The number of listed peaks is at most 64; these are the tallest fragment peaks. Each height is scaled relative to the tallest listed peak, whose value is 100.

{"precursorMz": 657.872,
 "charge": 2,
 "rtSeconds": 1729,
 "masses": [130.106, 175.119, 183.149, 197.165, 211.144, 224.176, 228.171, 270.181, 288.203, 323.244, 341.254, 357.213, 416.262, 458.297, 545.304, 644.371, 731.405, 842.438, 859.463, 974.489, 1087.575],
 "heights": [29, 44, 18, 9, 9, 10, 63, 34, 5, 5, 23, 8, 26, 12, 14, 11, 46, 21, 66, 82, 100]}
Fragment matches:
175.119  y1 +R
288.203  y2 +L
416.262  y3 +Q
545.304  y4 +E
644.371  y5 +V
731.405  y6 +S
859.463  y7 +Q
974.489  y8 +D
1087.575  y9 +I
228.171  b2 +VK
341.254  b3 +I
842.438  y7-17
211.144  b2-17
323.244  b3-18
357.213  internal KID
Rank 1: VKIDQSVEQLR
Estimated confidence: 99%
Not ruled out: nothing close
Modified residues: none; Formula: C56H99N17O19; Calculated monoisotopic mass: 1313.7303 Da; Matched intensity: 82%; Bond coverage: 9 of 10; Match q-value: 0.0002; From protein: Apolipoprotein A-IV (APOA4, F6RZ27); Position in protein: 213-223; Observed mass: 1313.729 Da

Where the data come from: Source organism: Equus caballus. Experimental condition: material: synovial fluid; health: osteochondrosis; extract: ProteoMiner low-abundance protein enrichment, on-bead tryptic digest. Protease for the digest: trypsin. Mass spectrometer used: Q Exactive.